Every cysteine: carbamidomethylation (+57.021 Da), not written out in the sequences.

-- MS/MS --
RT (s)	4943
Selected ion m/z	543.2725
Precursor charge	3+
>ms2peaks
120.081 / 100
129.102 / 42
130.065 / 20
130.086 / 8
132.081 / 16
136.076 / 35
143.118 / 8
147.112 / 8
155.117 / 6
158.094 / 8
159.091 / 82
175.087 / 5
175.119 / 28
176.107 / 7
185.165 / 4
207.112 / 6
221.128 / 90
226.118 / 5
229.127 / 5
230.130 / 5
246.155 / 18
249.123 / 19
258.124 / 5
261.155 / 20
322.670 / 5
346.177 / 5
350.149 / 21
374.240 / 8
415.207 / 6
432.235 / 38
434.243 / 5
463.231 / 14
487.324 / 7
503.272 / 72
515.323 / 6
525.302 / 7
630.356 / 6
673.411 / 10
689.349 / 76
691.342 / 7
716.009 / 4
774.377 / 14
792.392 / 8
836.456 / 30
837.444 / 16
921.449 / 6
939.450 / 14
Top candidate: KSFAQETFWAWAR 99%
Modified residues: none; Theoretical neutral mass: 1626.7943 Da; Precursor error: +0.8 ppm; Intensity explained: 65%; Bond coverage: 8 of 12; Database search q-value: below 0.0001; Source protein: Aminopeptidase (pepN, Q8DU26)
Peak annotations: 175.119 y1; 246.155 y2; 432.235 y3; 503.272 y4; 689.349 y5; 434.243 b4; 691.342 b6; 346.177 b6(2+); 792.392 b7; 939.450 b8; 158.094 y1-NH3; 229.127 y2-NH3; 415.207 y3-NH3; 774.377 b7-H2O; 921.449 b8-H2O; 221.128 int TF-CO; 230.130 int WA-CO; 249.123 int TF; 258.124 int WA; 120.081 imm. F; 159.091 imm. W

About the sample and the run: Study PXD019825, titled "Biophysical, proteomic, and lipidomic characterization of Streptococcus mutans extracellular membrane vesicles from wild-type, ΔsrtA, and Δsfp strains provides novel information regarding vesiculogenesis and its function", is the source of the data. Sample organism: Streptococcus mutans serotype C. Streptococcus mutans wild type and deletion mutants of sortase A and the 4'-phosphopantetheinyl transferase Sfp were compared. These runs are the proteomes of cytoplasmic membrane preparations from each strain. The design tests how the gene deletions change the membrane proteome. Conditions of this sample: material: cytoplasmic membrane; medium: Terleckyj defined medium; genotype: srtA deletion. Digestion of the proteins employed trypsin. Tandem mass spectra were obtained on Q Exactive HF.